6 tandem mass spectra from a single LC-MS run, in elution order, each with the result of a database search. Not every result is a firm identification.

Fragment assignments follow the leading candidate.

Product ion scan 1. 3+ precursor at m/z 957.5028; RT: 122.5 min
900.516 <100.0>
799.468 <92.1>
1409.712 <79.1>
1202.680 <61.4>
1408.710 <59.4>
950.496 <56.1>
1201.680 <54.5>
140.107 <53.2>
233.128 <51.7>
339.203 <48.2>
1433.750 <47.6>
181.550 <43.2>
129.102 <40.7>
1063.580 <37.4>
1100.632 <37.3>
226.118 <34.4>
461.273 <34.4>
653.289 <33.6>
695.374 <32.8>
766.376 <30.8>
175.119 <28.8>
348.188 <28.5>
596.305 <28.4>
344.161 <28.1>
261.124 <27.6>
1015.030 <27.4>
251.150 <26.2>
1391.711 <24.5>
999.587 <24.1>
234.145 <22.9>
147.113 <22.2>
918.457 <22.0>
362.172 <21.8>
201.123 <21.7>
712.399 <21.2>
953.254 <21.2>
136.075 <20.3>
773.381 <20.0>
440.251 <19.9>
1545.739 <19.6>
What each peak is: 147.113: y1 +K; 234.145: y2 +S; 348.188: y3 +N; 461.273: y4 +I; 799.468: y7 +PQI; 900.516: y8 +T; 999.587: y9 +V; 1100.632: y10 +T; 1201.680: y11 +T; 1409.712: b13; 129.102: y1-H2O; 596.305: b11-NH3 2+; 339.203: int(PQI); 344.161: int(PYT-H2O); 362.172: int(PYT); 440.251: int(TPQI); 136.075: Y immonium; 1202.680: y11 isotope
Best match: IAESNHIK[Carboxymethyl]LSGSNPYTTVTPQIINSK [30%] / something else [70%]

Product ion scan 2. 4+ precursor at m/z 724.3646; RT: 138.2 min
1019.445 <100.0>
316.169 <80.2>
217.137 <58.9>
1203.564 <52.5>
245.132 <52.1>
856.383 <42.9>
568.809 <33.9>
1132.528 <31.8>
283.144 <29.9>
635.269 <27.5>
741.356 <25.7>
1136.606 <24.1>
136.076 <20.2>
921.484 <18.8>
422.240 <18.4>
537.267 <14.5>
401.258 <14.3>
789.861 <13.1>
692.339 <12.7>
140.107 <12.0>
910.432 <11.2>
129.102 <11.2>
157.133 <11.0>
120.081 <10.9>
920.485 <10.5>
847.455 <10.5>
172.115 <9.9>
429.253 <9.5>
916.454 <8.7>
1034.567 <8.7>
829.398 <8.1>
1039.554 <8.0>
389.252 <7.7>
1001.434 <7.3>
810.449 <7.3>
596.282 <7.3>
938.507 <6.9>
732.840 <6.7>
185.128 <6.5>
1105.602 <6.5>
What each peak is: 692.339: y6; 829.398: y7 +H; 596.282: y10 2+ +TNF; 732.840: y12 2+ +C[Carbamidomethyl]L; 789.861: y13 2+ +N; 910.432: y15 2+ +GK[Propionyl]; 389.252: b3 +FKL; 847.455: b7; 120.081: F immonium
Best match: FKLITEDVQGK[Propionyl]NC[Carbamidomethyl]LTNFHGMDLTR isolated at M+1 [40%] / something else [60%]

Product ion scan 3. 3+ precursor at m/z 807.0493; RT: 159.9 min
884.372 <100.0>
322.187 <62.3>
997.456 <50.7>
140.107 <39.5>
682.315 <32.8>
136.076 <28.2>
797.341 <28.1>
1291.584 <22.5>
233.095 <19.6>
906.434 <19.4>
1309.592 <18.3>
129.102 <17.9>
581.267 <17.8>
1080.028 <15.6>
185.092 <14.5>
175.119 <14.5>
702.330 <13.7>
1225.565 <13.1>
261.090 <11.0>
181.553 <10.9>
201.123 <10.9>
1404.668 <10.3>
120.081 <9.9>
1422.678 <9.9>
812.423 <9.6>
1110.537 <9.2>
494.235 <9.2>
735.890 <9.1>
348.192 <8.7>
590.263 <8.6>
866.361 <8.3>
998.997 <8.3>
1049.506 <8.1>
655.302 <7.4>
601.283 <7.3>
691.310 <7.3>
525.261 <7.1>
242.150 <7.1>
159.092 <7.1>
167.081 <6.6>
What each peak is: 175.119: y1 +R; 322.187: y2 +F; 494.235: y4 +GD; 581.267: y5 +S; 682.315: y6 +T; 797.341: y7 +D; 884.372: y8 +S; 997.456: y9 +I; 1110.537: y10 +I; 1225.565: y11 +D; 906.434: y16 2+; 1080.028: y18 2+ +YK[Propionyl]; 261.090: b2 +EM; 1309.592: b10; 655.302: b10 2+; 1422.678: b11 +I; 866.361: y8-H2O; 590.263: b4-H2O; 691.310: b5-H2O; 1291.584: b10-H2O; 1404.668: b11-H2O; 233.095: a2; 201.123: int(IS); 348.192: int(YK[Propionyl]); 120.081: F immonium; 136.076: Y immonium
Best match: EMYK[Propionyl]TDLEKDIISDTSGDFR [90%]
Mods: propionylation on K4 | Error: -0.0 ppm | Cleavages seen: 12 of 19

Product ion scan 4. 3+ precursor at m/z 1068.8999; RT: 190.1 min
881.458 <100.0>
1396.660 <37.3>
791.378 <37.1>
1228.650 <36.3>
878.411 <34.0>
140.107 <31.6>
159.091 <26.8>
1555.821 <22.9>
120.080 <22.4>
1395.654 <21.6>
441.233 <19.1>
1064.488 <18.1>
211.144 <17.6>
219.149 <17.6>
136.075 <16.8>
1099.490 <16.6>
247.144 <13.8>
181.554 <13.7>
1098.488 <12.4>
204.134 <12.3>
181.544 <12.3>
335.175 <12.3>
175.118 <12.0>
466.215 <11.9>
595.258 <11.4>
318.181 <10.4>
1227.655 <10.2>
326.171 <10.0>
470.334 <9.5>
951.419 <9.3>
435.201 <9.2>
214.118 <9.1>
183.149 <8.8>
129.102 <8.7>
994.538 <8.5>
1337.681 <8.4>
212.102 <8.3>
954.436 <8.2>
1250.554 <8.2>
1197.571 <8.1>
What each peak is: 175.118: y1 +R; 881.458: y7; 441.233: y7 2+; 994.538: y8 +L; 1555.821: y13; 954.436: b9; 326.171: int(PEV); 136.075: Y immonium
Best match: EVDDLGPEVGDIK[Propionyl]IIPLYSTLPPQQQQR [35%] / something else [65%]

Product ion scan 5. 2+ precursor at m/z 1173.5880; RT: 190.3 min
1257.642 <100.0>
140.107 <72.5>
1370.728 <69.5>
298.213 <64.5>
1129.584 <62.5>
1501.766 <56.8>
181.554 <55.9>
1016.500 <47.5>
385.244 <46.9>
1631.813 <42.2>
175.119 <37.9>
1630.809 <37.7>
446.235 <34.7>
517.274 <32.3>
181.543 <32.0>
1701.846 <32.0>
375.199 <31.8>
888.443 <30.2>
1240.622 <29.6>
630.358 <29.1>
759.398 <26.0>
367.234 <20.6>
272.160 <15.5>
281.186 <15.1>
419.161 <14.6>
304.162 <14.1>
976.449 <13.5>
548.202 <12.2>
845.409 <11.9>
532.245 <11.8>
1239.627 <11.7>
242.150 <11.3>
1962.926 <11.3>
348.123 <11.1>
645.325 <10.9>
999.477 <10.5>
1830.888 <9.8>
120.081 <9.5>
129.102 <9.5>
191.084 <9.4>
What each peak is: 175.119: y1 +R; 304.162: y2 +E; 375.199: y3 +A; 446.235: y4 +A; 517.274: y5 +A; 630.358: y6 +L; 759.398: y7 +E; 888.443: y8 +E; 1016.500: y9 +Q; 1129.584: y10 +L; 1257.642: y11 +Q; 1370.728: y12 +I; 1501.766: y13 +M; 1630.809: y14 +E; 1701.846: y15 +A; 1830.888: y16 +E; 298.213: b2 +LK[Propionyl]; 385.244: b3 +S; 645.325: b5 +ME; 845.409: b7 +AE; 976.449: b8 +M; 999.477: y9-NH3; 1239.627: y11-H2O; 1240.622: y11-NH3; 281.186: b2-NH3; 367.234: b3-H2O; 242.150: int(IQ); 272.160: int(K[Propionyl]S); 348.123: int(SME); 419.161: int(SMEA); 532.245: int(K[Propionyl]SME); 1631.813: y14 isotope
Best match: LK[Propionyl]SMEAEMIQLQEELAAAER [90%]
Mods: propionylation on K2 | Error: +0.3 ppm | Cleavages seen: 18 of 19

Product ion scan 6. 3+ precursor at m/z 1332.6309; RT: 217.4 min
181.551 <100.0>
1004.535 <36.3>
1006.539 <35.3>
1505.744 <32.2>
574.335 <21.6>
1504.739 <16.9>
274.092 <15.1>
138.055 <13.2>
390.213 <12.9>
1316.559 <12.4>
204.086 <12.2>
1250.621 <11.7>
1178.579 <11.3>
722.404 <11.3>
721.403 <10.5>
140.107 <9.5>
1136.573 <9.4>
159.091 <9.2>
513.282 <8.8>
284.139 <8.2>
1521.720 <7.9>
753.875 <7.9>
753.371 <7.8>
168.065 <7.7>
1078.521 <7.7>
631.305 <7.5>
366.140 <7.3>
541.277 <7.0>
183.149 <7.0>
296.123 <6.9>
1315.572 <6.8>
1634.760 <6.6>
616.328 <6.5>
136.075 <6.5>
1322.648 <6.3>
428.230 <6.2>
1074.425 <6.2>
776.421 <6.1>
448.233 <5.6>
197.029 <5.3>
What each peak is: 390.213: y3 +GWK; 722.404: y5 +FK[Carbamidomethyl]; 1136.573: y8 +MPW; 1250.621: y9 +N; 1505.744: y12 +PSA; 753.371: y12 2+; 1634.760: y13 +E; 1078.521: b10; 541.277: int(PISGW); 616.328: int(PWFK[Carbamidomethyl]); 631.305: int(PDTVAF); 136.075: Y immonium; 159.091: W immonium; 753.875: y12 2+ isotope
Best match: IGYNPDTVAFVPISGWNGDNMLEPSANMPWFK[Carbamidomethyl]GWK [35%] / something else [65%]

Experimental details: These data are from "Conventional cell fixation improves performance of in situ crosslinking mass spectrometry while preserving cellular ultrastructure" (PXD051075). Species in the dataset: Escherichia coli and Homo sapiens. Live, formaldehyde-fixed or fixed+permeabilized A549 cells labeled with 1 mM NHS ester for 30 min, Tris-quenched, formaldehyde reversed by boiling, SP3 cleanup, trypsin digest, C18 ZipTip; nanoLC C18 50 cm, Orbitrap Eclipse DDA stepped HCD. The sample: strain: A549; material: cells; treatment: 4% formaldehyde fixation; dose: 1 mM labeling reagent; time: 30 min labeling; medium: Ham's F-12K with 10% FBS. Digested with trypsin. Fragmentation by HCD; spectra measured on Orbitrap Eclipse.